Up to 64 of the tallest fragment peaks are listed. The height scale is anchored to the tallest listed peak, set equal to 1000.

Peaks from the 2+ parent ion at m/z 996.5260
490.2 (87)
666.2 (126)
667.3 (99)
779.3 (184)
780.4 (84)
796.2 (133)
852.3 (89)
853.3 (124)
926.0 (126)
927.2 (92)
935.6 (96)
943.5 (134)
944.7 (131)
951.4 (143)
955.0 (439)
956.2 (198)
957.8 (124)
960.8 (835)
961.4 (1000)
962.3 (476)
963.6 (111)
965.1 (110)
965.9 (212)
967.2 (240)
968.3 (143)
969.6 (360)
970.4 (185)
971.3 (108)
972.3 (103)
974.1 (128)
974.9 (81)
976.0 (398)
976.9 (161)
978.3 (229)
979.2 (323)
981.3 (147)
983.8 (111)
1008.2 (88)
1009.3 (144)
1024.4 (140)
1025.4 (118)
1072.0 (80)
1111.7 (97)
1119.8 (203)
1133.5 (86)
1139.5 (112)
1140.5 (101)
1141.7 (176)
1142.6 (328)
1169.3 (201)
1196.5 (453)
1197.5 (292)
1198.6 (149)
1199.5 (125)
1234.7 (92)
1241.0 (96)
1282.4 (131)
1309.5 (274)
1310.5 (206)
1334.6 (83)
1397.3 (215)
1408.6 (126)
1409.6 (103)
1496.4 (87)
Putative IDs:
1) LNAGEVVIGDGGFVFALE(cam)K: less likely
Measured neutral mass: 1991.037 Da
Ion assignments:
490.2 (87) <none>
666.2 (126) <b7-NH3+>
667.3 (99) <none>
779.3 (184) <b8-NH3+>
780.4 (84) <b8-NH3+ 13C>
796.2 (133) <b8+>
852.3 (89) <none>
853.3 (124) <b9+>
926.0 (126) <none>
927.2 (92) <none>
935.6 (96) <none>
943.5 (134) <none>
944.7 (131) <none>
951.4 (143) <b10-NH3+>
955.0 (439) <none>
956.2 (198) <none>
957.8 (124) <none>
960.8 (835) <none>
961.4 (1000) <none>
962.3 (476) <none>
963.6 (111) <none>
965.1 (110) <none>
965.9 (212) <none>
967.2 (240) <none>
968.3 (143) <none>
969.6 (360) <none>
970.4 (185) <none>
971.3 (108) <none>
972.3 (103) <none>
974.1 (128) <none>
974.9 (81) <none>
976.0 (398) <none>
976.9 (161) <none>
978.3 (229) <none>
979.2 (323) <none>
981.3 (147) <none>
983.8 (111) <none>
1008.2 (88) <none>
1009.3 (144) <none>
1024.4 (140) <y9+>
1025.4 (118) <none>
1072.0 (80) <none>
1111.7 (97) <none>
1119.8 (203) <none>
1133.5 (86) <none>
1139.5 (112) <y10+>
1140.5 (101) <y10+ 13C>
1141.7 (176) <none>
1142.6 (328) <none>
1169.3 (201) <none>
1196.5 (453) <y11+>
1197.5 (292) <y11+ 13C>
1198.6 (149) <none>
1199.5 (125) <none>
1234.7 (92) <none>
1241.0 (96) <none>
1282.4 (131) <none>
1309.5 (274) <y12+>
1310.5 (206) <none>
1334.6 (83) <none>
1397.3 (215) <none>
1408.6 (126) <y13+>
1409.6 (103) <y13+ 13C>
1496.4 (87) <none>

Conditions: Recorded for this sample: material: liver. Digestion protease: trypsin. The peptide ions were fragmented by CID. Expect fragment mass errors of up to 0.5 m/z.